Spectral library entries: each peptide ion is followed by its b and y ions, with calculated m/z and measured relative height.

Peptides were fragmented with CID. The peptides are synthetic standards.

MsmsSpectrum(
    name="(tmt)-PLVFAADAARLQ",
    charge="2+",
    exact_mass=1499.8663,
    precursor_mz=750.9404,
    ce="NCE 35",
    msms=[(558.34, 100, "y5"), (943.55, 91, "b7"), (962.51, 64, "y9"), (621.36, 52, "b10²⁺"), (539.38, 44, "b3"), (686.44, 41, "b4"), (440.31, 31, "b2"), (1061.57, 24, "y10"), (815.44, 22, "y8"), (677.91, 19, "b11²⁺"), (757.48, 13, "b5"), (828.52, 12, "b6"), (673.36, 8, "y6"), (1014.58, 8, "b8"), (1085.62, 8, "b9"), (1174.66, 6, "y11"), (260.16, 2, "y2"), (416.26, 2, "y3"), (487.30, 2, "y4"), (744.40, 2, "y7"), (1241.72, 1, "b10")]
)

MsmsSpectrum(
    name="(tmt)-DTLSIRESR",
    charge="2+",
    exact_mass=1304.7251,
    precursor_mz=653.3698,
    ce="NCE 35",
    msms=[(481.27, 100, "y8²⁺"), (1044.59, 57, "b7"), (262.15, 44, "y2"), (345.20, 42, "b1"), (961.54, 37, "y8"), (566.31, 32, "b8²⁺"), (1131.62, 11, "b8"), (915.55, 8, "b6"), (522.80, 7, "b7²⁺"), (391.19, 5, "y3"), (559.33, 5, "b3"), (747.41, 5, "y6"), (446.24, 4, "b2"), (458.28, 4, "b6²⁺"), (547.29, 3, "y4"), (646.36, 3, "b4"), (759.45, 3, "b5"), (860.49, 3, "y7"), (374.21, 2, "y6²⁺"), (660.38, 1, "y5")]
)

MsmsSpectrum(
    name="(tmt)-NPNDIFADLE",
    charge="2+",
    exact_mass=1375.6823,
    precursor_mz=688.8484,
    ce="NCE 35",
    msms=[(783.42, 100, "b5"), (1116.55, 87, "b8"), (670.34, 49, "b4"), (594.28, 44, "y5"), (930.49, 38, "b6"), (1001.53, 33, "b7"), (447.21, 28, "y4"), (261.14, 13, "y2"), (344.21, 13, "b1"), (376.17, 13, "y3"), (1033.48, 10, "y9"), (555.31, 8, "b3"), (707.36, 5, "y6"), (822.39, 3, "y7")]
)

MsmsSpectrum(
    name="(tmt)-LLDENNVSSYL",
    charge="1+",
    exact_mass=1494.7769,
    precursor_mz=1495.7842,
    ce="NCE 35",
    msms=[(1027.56, 100, "b7"), (928.49, 72, "b6"), (1364.69, 62, "b10"), (571.37, 55, "b3"), (1114.59, 46, "b8"), (1201.63, 40, "b9"), (700.41, 18, "b4"), (814.45, 18, "b5"), (456.34, 5, "b2"), (1153.54, 3, "y10")]
)

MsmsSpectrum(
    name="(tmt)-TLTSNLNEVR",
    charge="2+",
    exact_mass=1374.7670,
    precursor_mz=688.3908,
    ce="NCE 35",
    msms=[(1102.59, 100, "b8"), (274.19, 68, "y2"), (932.48, 37, "y8"), (1045.56, 31, "y9"), (1201.66, 31, "b9"), (331.22, 26, "b1"), (444.30, 25, "b2"), (859.51, 24, "b6"), (746.42, 23, "b5"), (545.35, 22, "b3"), (831.43, 20, "y7"), (973.55, 17, "b7"), (632.38, 9, "b4"), (517.27, 7, "y4"), (630.36, 7, "y5"), (744.40, 6, "y6"), (416.22, 5, "y7²⁺"), (403.23, 4, "y3"), (372.70, 2, "y6²⁺")]
)

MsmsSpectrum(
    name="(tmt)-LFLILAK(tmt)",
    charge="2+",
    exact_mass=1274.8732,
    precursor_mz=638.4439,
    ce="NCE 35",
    msms=[(560.40, 100, "y3"), (603.41, 95, "b3"), (933.63, 95, "y6"), (673.48, 89, "y4"), (716.49, 79, "b4"), (447.31, 68, "y2"), (786.57, 60, "y5"), (343.25, 57, "b1"), (376.28, 55, "y1"), (829.57, 51, "b5"), (490.32, 46, "b2"), (900.61, 39, "b6"), (467.32, 3, "y6²⁺")]
)

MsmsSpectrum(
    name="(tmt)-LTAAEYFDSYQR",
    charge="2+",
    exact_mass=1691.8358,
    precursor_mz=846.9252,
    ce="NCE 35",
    msms=[(553.27, 100, "y4"), (1140.58, 88, "b8"), (715.42, 35, "b5"), (1350.60, 30, "y11"), (878.48, 27, "b6"), (978.43, 25, "y7"), (815.37, 22, "y6"), (554.24, 18, "y8²⁺"), (586.38, 15, "b4"), (1178.51, 15, "y9"), (343.25, 14, "b1"), (515.34, 14, "b3"), (1107.47, 12, "y8"), (1249.55, 12, "y10"), (444.30, 11, "b2"), (1025.55, 9, "b7"), (1227.61, 8, "b9"), (1518.73, 6, "b11"), (668.30, 5, "y5"), (466.24, 2, "y3"), (1390.67, 2, "b10"), (303.18, 1, "y2")]
)

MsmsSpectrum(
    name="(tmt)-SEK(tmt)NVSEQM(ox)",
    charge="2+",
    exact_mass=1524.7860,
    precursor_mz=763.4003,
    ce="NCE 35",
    msms=[(680.88, 100, "b8²⁺"), (723.30, 34, "y6"), (616.85, 26, "b7²⁺"), (1016.61, 12, "b5"), (508.81, 11, "b5²⁺"), (1232.69, 11, "b7"), (552.33, 8, "b6²⁺"), (446.24, 6, "b2"), (459.28, 5, "b4²⁺"), (1103.65, 5, "b6"), (803.50, 4, "b3"), (917.55, 4, "b4"), (1080.56, 4, "y7"), (510.19, 3, "y4"), (294.11, 2, "y2"), (317.20, 2, "b1"), (1360.75, 2, "b8"), (609.25, 1, "y5")]
)

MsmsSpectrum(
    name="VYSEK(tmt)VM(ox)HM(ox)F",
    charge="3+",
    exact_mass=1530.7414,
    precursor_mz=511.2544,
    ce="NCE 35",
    msms=[(635.31, 100, "y8²⁺"), (479.21, 22, "b4"), (450.18, 14, "y3"), (716.84, 14, "y9²⁺"), (263.14, 9, "b2"), (591.80, 9, "y7²⁺"), (683.84, 7, "b9²⁺"), (468.27, 6, "b6²⁺"), (597.22, 6, "y4"), (527.27, 5, "y6²⁺"), (696.28, 5, "y5"), (418.74, 4, "b5²⁺"), (610.32, 4, "b8²⁺"), (166.09, 2, "y1"), (313.12, 2, "y2"), (350.17, 2, "b3")]
)

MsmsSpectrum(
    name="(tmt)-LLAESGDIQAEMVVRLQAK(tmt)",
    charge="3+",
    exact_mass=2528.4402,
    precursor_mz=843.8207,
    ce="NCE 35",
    msms=[(1094.10, 100, "y18²⁺"), (1037.56, 94, "y17²⁺"), (807.98, 81, "y12²⁺"), (937.52, 62, "y15²⁺"), (915.50, 60, "b7"), (587.37, 47, "y8²⁺"), (343.25, 38, "b1"), (376.28, 38, "y1"), (656.42, 36, "b4"), (456.34, 28, "b2"), (1028.58, 26, "b8"), (527.38, 25, "b3"), (688.46, 25, "y4"), (1002.04, 23, "y16²⁺"), (1077.59, 23, "b18²⁺"), (800.47, 21, "b6"), (743.45, 19, "b5"), (894.01, 19, "y14²⁺"), (1356.72, 19, "b11"), (921.50, 17, "b15²⁺"), (751.44, 15, "y11²⁺"), (943.62, 13, "y6"), (1042.69, 13, "y7"), (447.31, 11, "y2"), (575.37, 11, "y3"), (687.41, 11, "y10²⁺"), (1156.64, 11, "b9"), (865.50, 9, "y13²⁺"), (344.73, 8, "y4²⁺"), (472.32, 8, "y6²⁺"), (651.89, 8, "y9²⁺"), (978.05, 8, "b16²⁺"), (1042.07, 8, "b17²⁺"), (1173.73, 8, "y8"), (1227.68, 6, "b10"), (1373.81, 6, "y10"), (1302.78, 4, "y9"), (1487.76, 4, "b12"), (1501.87, 4, "y11"), (521.85, 2, "y7²⁺"), (1586.83, 2, "b13"), (1614.96, 2, "y12")]
)